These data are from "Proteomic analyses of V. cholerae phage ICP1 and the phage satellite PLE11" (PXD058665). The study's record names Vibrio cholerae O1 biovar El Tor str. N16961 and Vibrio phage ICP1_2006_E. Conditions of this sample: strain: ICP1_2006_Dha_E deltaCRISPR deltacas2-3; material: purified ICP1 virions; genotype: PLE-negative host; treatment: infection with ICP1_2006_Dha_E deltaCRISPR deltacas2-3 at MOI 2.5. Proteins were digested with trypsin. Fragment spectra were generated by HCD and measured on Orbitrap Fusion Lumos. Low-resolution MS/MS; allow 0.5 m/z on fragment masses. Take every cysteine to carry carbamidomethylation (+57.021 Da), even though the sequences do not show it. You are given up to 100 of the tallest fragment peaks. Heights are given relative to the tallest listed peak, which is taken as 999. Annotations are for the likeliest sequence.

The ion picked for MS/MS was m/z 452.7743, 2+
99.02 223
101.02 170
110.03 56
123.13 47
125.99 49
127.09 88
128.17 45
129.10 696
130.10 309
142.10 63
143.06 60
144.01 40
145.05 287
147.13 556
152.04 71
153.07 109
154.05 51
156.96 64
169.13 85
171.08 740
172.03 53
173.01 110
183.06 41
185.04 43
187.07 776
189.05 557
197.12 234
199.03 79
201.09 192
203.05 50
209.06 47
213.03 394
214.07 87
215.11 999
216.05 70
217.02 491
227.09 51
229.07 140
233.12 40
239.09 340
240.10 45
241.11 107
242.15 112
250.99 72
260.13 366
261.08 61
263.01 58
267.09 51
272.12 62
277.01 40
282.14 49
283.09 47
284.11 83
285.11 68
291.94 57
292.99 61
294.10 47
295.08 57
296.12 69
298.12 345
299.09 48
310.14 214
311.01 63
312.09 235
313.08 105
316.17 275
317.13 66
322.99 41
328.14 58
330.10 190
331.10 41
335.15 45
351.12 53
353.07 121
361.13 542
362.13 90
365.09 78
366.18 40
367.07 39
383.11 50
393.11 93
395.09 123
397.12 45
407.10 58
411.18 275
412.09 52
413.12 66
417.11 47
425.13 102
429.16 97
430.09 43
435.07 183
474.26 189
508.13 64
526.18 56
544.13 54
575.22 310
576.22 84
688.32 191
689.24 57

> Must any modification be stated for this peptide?
No, none.

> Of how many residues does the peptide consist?
Residues: 8.

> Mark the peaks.
- 147.13: y1 +K
- 260.13: y2 +L
- 361.13: y3 +T
- 474.26: y4 +I
- 575.22: y5 +T
- 688.32: y6 +L
- 217.02: b2 +TD
- 330.10: b3 +L
- 129.10: y1-H2O
- 242.15: y2-H2O
- 199.03: b2-H2O
- 312.09: b3-H2O
- 413.12: b4-H2O
- 526.18: b5-H2O
- 189.05: a2
- 362.13: y3 M+1
- 576.22: y5 M+1
- 689.24: y6 M+1

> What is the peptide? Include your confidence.
TDLTITLK, high